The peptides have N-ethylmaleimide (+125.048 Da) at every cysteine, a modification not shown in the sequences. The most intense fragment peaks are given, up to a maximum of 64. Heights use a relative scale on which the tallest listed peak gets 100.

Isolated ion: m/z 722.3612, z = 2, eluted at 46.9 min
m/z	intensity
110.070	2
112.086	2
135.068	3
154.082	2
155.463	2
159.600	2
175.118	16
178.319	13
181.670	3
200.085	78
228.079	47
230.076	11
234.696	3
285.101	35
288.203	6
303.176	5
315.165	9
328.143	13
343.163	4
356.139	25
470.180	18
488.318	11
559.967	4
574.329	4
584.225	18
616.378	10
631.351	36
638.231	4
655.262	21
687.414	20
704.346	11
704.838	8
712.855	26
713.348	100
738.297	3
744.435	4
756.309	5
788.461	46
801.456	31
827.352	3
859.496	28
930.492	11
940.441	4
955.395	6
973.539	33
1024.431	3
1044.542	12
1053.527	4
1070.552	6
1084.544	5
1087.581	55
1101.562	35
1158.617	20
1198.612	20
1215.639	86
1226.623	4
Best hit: DGGIGNEGIGSAIQR
Confidence in the match: very high
Molecular formula: C58H98N20O23 | Theoretical neutral mass: 1442.7114 Da | Error: -2.4 ppm | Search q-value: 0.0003
Identified fragments:
- y1, 175.118
- y2, 303.176
- y5, 574.329
- y6, 631.351
- y7, 744.435
- y8, 801.456
- y9, 930.492
- y10, 1044.542
- y11, 1101.562
- b3, 230.076
- b4, 343.163
- y11-NH3, 1084.544
- a4, 315.165
- imm. R-NH3, 112.086

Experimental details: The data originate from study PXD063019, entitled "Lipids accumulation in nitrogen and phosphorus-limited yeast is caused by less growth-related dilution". Species listed for the study: Yarrowia lipolytica and Rhodotorula toruloides. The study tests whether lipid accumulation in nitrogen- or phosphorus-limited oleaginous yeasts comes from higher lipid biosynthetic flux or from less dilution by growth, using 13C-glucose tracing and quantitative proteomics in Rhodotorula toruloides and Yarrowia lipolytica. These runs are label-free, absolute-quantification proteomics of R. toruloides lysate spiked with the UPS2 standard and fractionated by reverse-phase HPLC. Experimental condition: strain: IFO0880; material: cells; method: label-free data-dependent acquisition, Orbitrap Fusion Lumos. The protease used was trypsin. The experiment used HCD for fragmentation.